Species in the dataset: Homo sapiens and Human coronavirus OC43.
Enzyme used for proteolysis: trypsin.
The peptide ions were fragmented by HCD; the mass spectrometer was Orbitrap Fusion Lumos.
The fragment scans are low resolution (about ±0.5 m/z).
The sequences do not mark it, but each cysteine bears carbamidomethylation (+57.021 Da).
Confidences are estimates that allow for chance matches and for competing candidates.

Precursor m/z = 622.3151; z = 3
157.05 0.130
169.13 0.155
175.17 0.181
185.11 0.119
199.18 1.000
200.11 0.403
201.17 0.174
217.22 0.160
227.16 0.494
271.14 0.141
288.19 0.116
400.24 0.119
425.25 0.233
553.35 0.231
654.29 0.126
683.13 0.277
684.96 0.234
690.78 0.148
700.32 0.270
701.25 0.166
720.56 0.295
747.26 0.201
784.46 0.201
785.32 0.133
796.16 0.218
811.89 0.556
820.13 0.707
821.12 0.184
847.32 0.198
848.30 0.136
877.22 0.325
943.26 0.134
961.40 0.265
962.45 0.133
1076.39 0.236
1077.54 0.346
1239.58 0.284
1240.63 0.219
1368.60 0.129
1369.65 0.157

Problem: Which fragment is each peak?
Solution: 175.17 [y1 +R], 288.19 [y2 +L], 425.25 [y3 +H], 553.35 [y4 +Q], 700.32 [y5 +F], 847.32 [y6 +F], 961.40 [y7 +N], 1076.39 [y8 +D], 1239.58 [y9 +Y], 1368.60 [y10 +E], 684.96 [y10++], 720.56 [y11++ +A], 784.46 [y13++ +GA], 820.13 [y14++ +A], 227.16 [b2 +LL], 157.05 [y1-H2O], 271.14 [y2-NH3], 199.18 [a2], 848.30 [y6 13C], 962.45 [y7 13C], 1240.63 [y9 13C]

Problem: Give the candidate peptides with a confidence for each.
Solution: LLAGAAEYDNFFQHLR
Probability correct: 0.99

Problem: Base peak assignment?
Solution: For m/z 199.18, the assignment is a2: the first 2 residues (LL), charge 1+, minus CO.

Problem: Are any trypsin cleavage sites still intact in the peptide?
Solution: No missed sites.